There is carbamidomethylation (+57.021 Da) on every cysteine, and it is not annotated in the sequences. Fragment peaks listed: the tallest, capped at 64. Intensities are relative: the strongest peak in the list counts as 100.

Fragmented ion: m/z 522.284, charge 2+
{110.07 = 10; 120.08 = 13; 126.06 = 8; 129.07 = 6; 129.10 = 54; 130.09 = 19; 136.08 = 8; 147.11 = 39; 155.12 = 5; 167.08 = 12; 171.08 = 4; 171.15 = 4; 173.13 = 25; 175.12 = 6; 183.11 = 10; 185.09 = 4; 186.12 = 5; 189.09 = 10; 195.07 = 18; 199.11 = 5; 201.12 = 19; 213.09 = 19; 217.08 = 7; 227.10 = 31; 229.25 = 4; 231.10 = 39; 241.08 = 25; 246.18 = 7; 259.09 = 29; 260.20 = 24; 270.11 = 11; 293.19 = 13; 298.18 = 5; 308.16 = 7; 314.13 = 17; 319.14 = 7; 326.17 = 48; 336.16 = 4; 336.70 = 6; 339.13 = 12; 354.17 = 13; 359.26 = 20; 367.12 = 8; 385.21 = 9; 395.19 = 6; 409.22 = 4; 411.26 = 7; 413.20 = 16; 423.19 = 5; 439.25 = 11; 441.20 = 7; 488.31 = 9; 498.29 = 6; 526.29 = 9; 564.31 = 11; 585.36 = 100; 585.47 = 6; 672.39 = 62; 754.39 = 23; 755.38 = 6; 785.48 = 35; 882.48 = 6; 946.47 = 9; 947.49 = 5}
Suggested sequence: EELSPEVIK, almost certain, 99%
Bond coverage: 7 of 8 | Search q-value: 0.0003 | Observed mass: 1042.553 Da | Stretches of unproven order: none
Annotated peaks: 129.10 -> y1-H2O, 130.09 -> y1-NH3, 147.11 -> y1, 167.08 -> internal-SP-H2O, 173.13 -> internal-LS-CO, 183.11 -> internal-LS-H2O, 185.09 -> internal-SP, 199.11 -> internal-PE-CO, 201.12 -> internal-LS, 227.10 -> internal-PE, 231.10 -> a2, 241.08 -> b2-H2O, 259.09 -> b2, 260.20 -> y2, 293.19 -> y5²⁺, 298.18 -> internal-LSP, 308.16 -> internal-PEV-H2O, 314.13 -> internal-SPE, 326.17 -> internal-PEV, 336.70 -> y6²⁺, 354.17 -> b3-H2O, 359.26 -> y3, 413.20 -> internal-SPEV, 439.25 -> internal-PEVI, 441.20 -> b4-H2O, 488.31 -> y4, 585.36 -> y5, 672.39 -> y6, 785.48 -> y7

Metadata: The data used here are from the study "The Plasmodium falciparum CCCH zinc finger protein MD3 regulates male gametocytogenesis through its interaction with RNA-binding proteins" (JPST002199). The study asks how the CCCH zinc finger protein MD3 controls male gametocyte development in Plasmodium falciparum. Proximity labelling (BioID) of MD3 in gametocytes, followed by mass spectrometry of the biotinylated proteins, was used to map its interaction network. Conditions of this sample: organism: Plasmodium falciparum. The proteins had been digested by trypsin. Fragmentation was carried out by HCD.